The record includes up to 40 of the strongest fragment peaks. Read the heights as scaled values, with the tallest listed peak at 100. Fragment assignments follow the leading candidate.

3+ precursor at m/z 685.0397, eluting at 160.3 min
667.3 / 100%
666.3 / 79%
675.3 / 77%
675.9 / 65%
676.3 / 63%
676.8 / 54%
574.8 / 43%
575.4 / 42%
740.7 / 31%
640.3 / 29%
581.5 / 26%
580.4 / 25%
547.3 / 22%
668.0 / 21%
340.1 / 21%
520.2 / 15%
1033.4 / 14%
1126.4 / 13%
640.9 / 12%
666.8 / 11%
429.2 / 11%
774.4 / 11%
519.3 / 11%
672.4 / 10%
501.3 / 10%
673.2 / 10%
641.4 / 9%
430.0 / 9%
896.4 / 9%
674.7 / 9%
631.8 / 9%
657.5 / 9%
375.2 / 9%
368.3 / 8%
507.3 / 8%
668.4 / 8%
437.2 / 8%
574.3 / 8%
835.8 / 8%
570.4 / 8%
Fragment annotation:
375.2 y3
547.3 y5
574.3 b3
574.8 b8 2+
640.3 b9 2+
675.3 y6
740.7 y13 2+
774.4 y7
896.4 b14 2+
Peptide: (itraq8)-IVGDLAQFMVQN(deam)GLSR
Confidence: 80%
Observed mass: 2052.097 Da

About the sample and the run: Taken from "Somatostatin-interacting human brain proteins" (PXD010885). Derived from Homo sapiens. Sample details: material: brain frontal lobe extract; clinical group: non-dementia postmortem; extract: streptavidin affinity capture eluate with biotinylated somatostatin peptide baits; mixed baits: SST28, SST14, SST14Δ7–10 control. The proteins had been digested by trypsin. Data were collected with CID fragmentation on Orbitrap Fusion ETD. Low-resolution MS/MS; allow 0.5 m/z on fragment masses.